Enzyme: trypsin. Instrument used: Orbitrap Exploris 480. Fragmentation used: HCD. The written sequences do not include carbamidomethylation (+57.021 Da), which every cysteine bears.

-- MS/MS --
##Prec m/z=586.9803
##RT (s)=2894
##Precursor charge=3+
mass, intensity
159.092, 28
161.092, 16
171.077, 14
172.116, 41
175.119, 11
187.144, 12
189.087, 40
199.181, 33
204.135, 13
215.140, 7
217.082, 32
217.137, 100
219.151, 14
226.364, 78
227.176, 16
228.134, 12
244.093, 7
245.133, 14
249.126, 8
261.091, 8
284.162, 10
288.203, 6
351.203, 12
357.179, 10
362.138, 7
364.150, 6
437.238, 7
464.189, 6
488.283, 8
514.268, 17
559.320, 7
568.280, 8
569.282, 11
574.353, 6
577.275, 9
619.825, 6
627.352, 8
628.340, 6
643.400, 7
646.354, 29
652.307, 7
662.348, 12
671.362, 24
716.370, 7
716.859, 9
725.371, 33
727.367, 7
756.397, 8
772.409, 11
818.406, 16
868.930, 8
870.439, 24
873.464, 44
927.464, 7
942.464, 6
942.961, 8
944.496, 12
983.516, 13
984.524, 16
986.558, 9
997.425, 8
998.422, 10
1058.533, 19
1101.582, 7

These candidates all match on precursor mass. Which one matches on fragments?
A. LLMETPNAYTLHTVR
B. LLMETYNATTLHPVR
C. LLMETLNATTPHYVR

Chosen: C (LLMETLNATTPHYVR). Count of matched b and y ions: 3 for A, 2 for B and 8 for C.

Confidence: confident, 99%
Annotated peaks: 175.12 -> y1, 199.18 -> a2, 227.18 -> b2, 437.24 -> y7^2, 671.36 -> y5, 772.41 -> y6, 873.46 -> y7, 927.46 -> y8-17, 944.50 -> y8, 1058.53 -> y9